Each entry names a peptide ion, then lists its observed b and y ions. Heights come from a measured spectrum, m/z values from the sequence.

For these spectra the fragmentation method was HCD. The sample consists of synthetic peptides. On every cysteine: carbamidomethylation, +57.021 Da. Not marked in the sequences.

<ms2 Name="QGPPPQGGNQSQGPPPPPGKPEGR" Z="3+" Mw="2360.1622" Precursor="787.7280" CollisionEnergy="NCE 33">
<mz_array>175.119 232.140 283.140 370.706 380.193 419.233 458.236 467.759 516.285 564.812 593.322 605.304 740.405 837.458 878.940 934.510 961.449 991.496 1031.563 1040.022 1048.481 1128.616 1176.539 1185.637 1233.561</mz_array>
<intensity_array>9 19 19 11 10 48 35 39 66 52 23 19 29 65 12 100 14 29 96 22 14 22 10 16 34</intensity_array>
<annotation>"y1" "y2" "b3" "y7^2" "b4" "y8^2" "y4" "y9^2" "y10^2" "y11^2" "y12^2" "b6" "y7" "y8" "y18^2" "y9" "b10" "y20^2" "y10" "y21^2" "b11" "y11" "b12" "y12" "b13"</annotation>
</ms2>

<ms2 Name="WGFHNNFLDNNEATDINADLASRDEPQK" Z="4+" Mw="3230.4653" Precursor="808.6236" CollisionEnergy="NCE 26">
<mz_array>147.113 372.224 452.198 501.267 508.741 522.278 528.235 566.254 615.310 623.275 642.278 672.331 680.297 728.873 744.818 756.321 786.387 836.910 872.429 903.390 930.464 936.950 993.972 1016.474 1050.993 1108.507 1131.501 1245.544</mz_array>
<intensity_array>7 17 7 6 3 7 3 12 7 8 3 30 16 24 18 8 46 94 100 15 6 27 21 17 7 11 8 6</intensity_array>
<annotation>"y1" "y3" "b7^2" "y4" "b8^2" "y9^2" "b4" "b9^2" "y11^2" "b10^2" "b5" "y12^2" "b11^2" "y13^2" "b12^2" "b6" "y14^2" "y15^2" "y16^2" "b7" "y8" "y17^2" "y18^2" "b8" "y19^2" "y20^2" "b9" "b10"</annotation>
</ms2>

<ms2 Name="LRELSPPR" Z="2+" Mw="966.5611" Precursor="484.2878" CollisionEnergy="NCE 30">
<mz_array>175.119 270.192 272.172 300.179 348.706 369.224 397.232 399.235 427.746 456.257 512.319 569.341 599.351 696.404 698.383 793.457</mz_array>
<intensity_array>58 24 9 4 18 51 4 25 18 43 14 51 97 5 100 21</intensity_array>
<annotation>"y1" "b2" "y2" "b5^2" "b6^2" "y3" "b7^2" "b3" "y7^2" "y4" "b4" "y5" "b5" "b6" "y6" "b7"</annotation>
</ms2>

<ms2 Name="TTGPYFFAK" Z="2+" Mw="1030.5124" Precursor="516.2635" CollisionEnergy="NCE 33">
<mz_array>147.113 203.103 218.150 338.179 365.218 386.705 415.216 512.287 675.350 772.403 829.424 930.472</mz_array>
<intensity_array>51 46 21 8 34 58 12 44 34 37 100 16</intensity_array>
<annotation>"y1" "b2" "y2" "y5^2" "y3" "y6^2" "y7^2" "y4" "y5" "y6" "y7" "y8"</annotation>
</ms2>

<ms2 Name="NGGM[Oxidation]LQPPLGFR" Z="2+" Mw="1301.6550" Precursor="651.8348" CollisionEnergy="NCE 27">
<mz_array>172.072 175.119 229.093 322.187 343.703 376.129 379.209 489.213 492.293 537.792 589.346 594.813 617.271 686.398 714.324 814.457 924.461 927.541 981.482 1074.576 1128.551 1131.598</mz_array>
<intensity_array>2 2 6 1 1 14 4 7 1 1 4 1 10 100 1 15 1 10 1 2 1 1</intensity_array>
<annotation>"b2" "y1" "b3" "y2" "y6^2" "b4" "y3" "b5" "y4" "y9^2" "y5" "y11^2" "b6" "y6" "b7" "y7" "b9" "y8" "b10" "y9" "b11" "y10"</annotation>
</ms2>